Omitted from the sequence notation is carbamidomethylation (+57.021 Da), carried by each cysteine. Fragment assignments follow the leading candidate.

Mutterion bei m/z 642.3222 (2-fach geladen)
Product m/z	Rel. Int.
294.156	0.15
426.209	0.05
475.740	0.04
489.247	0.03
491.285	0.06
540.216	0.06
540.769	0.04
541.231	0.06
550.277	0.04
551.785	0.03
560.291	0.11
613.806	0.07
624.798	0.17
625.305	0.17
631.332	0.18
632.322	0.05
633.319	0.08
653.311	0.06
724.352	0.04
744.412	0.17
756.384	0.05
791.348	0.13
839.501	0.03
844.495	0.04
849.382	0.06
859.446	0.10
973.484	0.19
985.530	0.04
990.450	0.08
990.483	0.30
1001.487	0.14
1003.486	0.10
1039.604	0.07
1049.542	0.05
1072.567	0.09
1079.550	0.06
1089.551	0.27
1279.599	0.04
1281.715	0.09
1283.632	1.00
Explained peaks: y3 = 489.247; y4 = 560.291; y5 = 631.332; y6 = 744.412; y7 = 859.446; y8 = 990.483; y9 = 1089.551; y10++ = 613.806; b3 = 294.156; b5 = 540.216; b6 = 653.311; b7 = 724.352; b10 = 1079.550; precursor-H2O++ = 633.319; precursor = 1283.632
Likeliest peptide: GHVMDIAAQRW, secure
Elemental formula: C56H86N18O15S | Precursor error: +4.5 ppm | Share of listed intensity explained: 58% | Cleavages seen: 9 of 10 | Neutral mass: 1282.630 Da | Stretches of unproven order: Q9-R10

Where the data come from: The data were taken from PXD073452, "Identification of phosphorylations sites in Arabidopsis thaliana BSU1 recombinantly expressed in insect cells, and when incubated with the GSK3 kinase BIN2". The sample was obtained from Arabidopsis thaliana. The digesting enzyme was chymotrypsin.